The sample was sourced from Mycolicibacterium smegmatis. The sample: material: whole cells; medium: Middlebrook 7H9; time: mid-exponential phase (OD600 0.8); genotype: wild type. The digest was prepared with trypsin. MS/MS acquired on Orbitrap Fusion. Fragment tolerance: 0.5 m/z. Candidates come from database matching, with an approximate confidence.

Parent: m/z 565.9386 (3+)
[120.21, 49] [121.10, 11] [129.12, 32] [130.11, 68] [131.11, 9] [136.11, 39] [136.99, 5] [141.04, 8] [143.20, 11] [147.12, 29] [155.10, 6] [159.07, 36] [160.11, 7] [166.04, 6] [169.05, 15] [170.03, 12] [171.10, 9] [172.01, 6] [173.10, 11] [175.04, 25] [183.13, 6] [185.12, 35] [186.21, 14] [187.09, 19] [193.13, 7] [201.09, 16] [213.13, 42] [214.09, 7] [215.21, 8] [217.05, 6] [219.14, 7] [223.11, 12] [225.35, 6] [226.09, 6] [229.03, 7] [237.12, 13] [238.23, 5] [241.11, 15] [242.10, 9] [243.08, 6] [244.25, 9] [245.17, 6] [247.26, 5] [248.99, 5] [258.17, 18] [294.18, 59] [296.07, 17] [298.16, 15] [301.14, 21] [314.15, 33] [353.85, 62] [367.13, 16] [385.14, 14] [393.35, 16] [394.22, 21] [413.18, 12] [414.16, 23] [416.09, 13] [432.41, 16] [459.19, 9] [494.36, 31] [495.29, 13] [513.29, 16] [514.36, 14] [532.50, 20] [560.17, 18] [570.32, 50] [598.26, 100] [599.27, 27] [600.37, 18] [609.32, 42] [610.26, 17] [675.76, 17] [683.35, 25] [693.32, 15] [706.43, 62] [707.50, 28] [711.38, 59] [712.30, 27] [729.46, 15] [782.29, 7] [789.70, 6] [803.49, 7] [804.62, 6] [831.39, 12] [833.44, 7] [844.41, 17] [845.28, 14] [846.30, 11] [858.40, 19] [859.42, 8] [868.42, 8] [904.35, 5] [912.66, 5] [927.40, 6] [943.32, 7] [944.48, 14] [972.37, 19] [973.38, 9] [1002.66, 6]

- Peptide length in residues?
  Length: 14 residues.

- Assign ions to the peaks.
  147.12	y1
294.18	y2
393.35	y3
494.36	y4
609.32	y5
706.43	y6
353.85	y6^2
187.09	b2
729.46	b6
129.12	y1-H2O
130.11	y1-NH3
169.05	b2-H2O
298.16	b3-H2O
598.26	b5-H2O
858.40	b7-H2O
159.07	a2
560.17	p-H2O^3
120.21	Imm-F
136.11	Imm-Y
495.29	y4 13C
599.27	b5-H2O 13C
610.26	y5 13C
707.50	y6 13C
859.42	b7-H2O 13C

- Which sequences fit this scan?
  EGEYHLFNPDTVFK
How sure: near certain, 99%

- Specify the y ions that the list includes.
  y1, y2, y3, y4, y5 and y6.

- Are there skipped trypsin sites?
  The peptide contains none.

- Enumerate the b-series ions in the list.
  b2 and b6.

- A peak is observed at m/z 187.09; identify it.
  It is b2 at m/z 187.09: the first 2 residues (EG), charge 1+.